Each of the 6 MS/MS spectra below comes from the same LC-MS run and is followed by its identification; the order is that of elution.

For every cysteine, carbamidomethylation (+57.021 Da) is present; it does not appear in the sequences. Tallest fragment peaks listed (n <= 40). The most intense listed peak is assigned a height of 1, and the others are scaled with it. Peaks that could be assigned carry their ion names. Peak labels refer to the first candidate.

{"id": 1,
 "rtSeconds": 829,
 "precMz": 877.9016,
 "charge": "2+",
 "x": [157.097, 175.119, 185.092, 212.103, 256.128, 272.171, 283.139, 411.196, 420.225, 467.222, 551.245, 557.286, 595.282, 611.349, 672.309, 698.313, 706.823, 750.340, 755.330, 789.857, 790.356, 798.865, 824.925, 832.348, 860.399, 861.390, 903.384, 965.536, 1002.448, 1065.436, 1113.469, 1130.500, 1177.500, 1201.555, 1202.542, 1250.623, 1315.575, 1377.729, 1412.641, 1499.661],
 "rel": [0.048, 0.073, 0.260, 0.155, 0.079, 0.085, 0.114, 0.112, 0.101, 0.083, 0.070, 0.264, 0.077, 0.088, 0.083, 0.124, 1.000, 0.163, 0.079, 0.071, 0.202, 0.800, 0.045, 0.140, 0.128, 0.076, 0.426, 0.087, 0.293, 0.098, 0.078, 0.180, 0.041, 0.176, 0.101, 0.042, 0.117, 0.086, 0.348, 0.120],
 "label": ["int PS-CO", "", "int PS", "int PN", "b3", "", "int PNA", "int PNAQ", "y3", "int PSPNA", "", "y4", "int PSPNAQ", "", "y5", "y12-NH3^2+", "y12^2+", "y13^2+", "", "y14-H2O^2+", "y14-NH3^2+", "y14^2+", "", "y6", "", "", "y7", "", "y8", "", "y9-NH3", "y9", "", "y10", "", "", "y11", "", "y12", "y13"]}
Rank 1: SAPSPNAQVACDHCLK (very high)

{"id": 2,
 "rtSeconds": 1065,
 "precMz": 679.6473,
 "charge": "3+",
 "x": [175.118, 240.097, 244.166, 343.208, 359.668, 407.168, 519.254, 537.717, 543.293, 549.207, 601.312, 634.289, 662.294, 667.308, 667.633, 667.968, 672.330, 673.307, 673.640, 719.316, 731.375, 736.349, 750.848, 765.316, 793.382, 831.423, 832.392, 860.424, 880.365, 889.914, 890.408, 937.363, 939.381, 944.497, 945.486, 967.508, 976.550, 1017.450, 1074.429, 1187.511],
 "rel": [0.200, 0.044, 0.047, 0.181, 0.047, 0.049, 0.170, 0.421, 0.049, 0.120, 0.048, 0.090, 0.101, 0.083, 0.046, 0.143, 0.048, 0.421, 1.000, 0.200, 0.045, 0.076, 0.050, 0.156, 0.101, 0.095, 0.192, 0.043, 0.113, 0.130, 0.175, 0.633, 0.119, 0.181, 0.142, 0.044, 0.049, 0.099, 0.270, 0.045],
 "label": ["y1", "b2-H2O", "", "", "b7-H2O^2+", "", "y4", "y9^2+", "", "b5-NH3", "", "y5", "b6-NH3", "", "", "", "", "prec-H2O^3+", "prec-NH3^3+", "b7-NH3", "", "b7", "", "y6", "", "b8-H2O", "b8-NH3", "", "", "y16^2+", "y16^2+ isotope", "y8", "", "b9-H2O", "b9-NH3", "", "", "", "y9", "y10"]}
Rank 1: QEGHNLGLLHGDMDQSER at M+1 (high)

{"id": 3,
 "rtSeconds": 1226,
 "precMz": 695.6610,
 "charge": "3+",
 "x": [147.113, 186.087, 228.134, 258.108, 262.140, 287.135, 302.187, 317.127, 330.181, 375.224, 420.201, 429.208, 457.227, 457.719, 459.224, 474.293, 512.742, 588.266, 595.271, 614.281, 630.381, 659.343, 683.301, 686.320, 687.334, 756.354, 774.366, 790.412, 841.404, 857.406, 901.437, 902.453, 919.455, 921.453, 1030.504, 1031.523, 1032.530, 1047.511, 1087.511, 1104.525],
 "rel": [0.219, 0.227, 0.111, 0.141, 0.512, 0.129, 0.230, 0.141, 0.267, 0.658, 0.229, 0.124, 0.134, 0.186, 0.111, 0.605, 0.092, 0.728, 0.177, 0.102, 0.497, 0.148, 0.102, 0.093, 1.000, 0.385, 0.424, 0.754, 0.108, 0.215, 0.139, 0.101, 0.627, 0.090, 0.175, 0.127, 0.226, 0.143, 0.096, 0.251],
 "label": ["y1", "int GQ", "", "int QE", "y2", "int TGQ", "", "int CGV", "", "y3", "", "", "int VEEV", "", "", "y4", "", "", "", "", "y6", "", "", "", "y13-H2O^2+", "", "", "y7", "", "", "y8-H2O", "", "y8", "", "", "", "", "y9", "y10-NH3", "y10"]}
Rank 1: [Acetyl]-M[Oxidation]FVEEVSTGQECGVVLDK (high)

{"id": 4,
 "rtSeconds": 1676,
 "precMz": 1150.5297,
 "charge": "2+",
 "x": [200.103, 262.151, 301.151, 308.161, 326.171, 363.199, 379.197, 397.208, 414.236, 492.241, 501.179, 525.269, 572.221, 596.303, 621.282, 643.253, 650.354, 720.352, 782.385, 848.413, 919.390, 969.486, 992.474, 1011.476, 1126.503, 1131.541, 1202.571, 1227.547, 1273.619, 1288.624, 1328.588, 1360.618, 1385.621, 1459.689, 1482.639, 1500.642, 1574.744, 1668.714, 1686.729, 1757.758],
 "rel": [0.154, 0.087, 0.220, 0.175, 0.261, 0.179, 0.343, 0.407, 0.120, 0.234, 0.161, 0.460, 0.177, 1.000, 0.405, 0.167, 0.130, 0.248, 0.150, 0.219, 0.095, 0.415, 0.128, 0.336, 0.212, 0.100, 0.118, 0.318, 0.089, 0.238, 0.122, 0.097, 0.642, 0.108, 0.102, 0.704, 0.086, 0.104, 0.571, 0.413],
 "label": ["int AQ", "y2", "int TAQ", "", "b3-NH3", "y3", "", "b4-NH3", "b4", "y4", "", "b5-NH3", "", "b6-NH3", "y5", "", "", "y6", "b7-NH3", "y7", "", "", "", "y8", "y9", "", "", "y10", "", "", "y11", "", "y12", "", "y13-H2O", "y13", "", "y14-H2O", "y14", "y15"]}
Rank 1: QITAQAWDGTTDYQVEETSR at M+1 (high)

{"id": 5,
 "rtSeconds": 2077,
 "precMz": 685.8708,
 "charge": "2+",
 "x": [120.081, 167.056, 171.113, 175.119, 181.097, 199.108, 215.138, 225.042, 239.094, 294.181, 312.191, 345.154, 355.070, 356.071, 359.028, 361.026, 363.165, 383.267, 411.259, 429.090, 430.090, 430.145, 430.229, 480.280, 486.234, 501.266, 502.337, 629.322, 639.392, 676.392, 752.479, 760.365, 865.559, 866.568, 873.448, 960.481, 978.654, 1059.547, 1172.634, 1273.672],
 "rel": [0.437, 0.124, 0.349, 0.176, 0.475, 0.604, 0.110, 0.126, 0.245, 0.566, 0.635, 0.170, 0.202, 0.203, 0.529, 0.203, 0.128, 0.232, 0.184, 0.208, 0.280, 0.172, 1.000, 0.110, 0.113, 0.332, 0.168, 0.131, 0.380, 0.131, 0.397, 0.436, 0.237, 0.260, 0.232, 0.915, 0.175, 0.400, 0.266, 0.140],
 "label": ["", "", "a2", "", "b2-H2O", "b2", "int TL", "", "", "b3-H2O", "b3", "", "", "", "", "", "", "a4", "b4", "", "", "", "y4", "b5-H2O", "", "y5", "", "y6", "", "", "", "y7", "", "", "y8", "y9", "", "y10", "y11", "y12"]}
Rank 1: PTLVSIMQAPADK (very high)

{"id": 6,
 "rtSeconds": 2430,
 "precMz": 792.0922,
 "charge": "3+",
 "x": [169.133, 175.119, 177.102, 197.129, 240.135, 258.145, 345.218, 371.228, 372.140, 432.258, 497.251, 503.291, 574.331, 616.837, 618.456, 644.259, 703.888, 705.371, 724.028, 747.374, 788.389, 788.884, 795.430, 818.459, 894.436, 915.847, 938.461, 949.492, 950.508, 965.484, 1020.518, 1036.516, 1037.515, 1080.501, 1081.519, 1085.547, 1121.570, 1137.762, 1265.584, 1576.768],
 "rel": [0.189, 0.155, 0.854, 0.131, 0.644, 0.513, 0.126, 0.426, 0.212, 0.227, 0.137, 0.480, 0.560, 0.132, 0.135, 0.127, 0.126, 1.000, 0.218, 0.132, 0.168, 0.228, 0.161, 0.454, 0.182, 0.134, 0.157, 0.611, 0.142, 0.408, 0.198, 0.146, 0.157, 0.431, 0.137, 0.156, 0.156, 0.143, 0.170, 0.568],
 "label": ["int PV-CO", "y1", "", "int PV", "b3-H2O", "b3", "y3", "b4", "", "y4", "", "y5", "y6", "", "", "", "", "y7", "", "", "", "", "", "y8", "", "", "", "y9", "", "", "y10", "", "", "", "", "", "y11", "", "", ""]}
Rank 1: GTVLPVATIQNASTAMLMAASVAR at M+1 (high)

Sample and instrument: The sample material stems from Homo sapiens. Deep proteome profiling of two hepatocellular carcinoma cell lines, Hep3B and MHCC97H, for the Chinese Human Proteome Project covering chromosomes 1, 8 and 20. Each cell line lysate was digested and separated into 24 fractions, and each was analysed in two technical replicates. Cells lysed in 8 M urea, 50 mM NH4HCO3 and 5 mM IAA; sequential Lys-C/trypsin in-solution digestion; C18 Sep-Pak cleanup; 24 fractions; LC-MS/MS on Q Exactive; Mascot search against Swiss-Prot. Fragmentation was done with HCD.